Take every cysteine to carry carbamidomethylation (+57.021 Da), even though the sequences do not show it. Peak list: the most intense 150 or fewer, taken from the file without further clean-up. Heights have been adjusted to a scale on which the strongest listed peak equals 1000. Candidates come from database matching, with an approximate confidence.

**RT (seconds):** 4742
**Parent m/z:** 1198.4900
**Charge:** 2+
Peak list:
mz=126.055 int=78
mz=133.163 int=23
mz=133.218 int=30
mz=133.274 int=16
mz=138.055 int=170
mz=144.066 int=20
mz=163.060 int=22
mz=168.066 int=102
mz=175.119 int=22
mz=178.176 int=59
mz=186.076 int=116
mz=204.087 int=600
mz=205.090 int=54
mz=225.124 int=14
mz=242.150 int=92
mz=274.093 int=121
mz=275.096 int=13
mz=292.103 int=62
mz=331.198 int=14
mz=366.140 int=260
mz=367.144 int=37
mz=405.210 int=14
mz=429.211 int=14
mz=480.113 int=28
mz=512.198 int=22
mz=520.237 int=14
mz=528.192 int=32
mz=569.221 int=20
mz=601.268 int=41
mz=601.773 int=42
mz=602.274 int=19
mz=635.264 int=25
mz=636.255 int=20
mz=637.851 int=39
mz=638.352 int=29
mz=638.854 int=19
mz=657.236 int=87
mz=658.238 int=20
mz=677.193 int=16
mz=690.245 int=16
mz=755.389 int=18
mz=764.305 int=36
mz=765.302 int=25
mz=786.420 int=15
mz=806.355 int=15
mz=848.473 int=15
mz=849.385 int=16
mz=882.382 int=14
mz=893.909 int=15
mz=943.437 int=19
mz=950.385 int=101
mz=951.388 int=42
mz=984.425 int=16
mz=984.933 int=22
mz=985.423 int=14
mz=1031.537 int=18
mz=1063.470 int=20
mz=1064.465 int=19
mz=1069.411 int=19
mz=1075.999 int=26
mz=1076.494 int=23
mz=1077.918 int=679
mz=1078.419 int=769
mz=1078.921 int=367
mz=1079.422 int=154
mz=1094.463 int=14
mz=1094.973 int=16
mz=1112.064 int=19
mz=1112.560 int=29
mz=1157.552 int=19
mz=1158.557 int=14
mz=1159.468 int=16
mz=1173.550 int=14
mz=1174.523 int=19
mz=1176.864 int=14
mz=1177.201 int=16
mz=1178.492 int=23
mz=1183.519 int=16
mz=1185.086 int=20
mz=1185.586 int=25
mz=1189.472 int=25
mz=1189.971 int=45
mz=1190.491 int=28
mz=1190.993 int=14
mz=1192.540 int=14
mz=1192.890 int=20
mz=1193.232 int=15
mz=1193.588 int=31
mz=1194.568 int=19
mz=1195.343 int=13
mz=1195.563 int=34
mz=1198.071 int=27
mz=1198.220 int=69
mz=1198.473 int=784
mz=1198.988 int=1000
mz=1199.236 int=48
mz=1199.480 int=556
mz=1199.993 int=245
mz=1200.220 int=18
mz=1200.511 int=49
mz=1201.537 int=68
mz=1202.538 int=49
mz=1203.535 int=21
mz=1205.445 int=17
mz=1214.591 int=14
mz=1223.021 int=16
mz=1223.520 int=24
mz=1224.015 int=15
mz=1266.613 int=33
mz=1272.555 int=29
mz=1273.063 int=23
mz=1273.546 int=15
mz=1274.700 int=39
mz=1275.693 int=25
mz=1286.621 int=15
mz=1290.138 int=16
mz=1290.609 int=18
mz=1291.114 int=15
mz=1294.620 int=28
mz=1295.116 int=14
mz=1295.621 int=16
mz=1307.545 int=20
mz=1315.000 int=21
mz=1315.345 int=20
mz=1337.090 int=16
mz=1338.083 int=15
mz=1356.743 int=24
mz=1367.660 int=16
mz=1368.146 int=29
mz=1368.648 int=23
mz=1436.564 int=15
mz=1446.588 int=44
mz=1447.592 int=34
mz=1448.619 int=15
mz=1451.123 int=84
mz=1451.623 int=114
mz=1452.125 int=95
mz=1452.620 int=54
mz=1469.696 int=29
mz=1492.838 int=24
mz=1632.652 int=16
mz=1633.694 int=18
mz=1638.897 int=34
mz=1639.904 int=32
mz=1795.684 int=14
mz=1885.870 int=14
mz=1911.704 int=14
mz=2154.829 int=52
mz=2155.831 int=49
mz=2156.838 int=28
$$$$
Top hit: IQPFDDDEEEDIWEDDETR [99%]
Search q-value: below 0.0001
Observed mass: 2394.965 Da
Ion assignments: [(175.119, "y1"), (225.124, "b2-NH3"), (242.150, "b2"), (405.210, "y3"), (429.211, "int. IWE"), (520.237, "y4"), (635.264, "y5"), (764.305, "y6"), (765.302, "y6 isotope"), (950.385, "y7"), (951.388, "y7 isotope"), (1063.470, "y8"), (1064.465, "y8 isotope"), (1069.411, "y17-NH3++"), (1077.918, "y17++"), (1078.419, "y17++ isotope"), (1078.921, "y17++ 2nd isotope"), (1079.422, "y17++ 3rd isotope"), (1178.492, "y9"), (1189.971, "prec-NH3++"), (1307.545, "y10"), (1446.588, "b12"), (1447.592, "b12 isotope"), (1795.684, "y14"), (2154.829, "y17"), (2155.831, "y17 isotope"), (2156.838, "y17 2nd isotope")]

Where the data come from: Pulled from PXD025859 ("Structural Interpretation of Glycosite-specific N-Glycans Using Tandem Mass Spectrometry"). Experimental condition: organism: Mus musculus; material: brain; treatment: untreated; extract: MAX glycopeptide enrichment. Protease used: trypsin. Tandem mass spectra were obtained on Orbitrap Fusion Lumos by means of HCD fragmentation.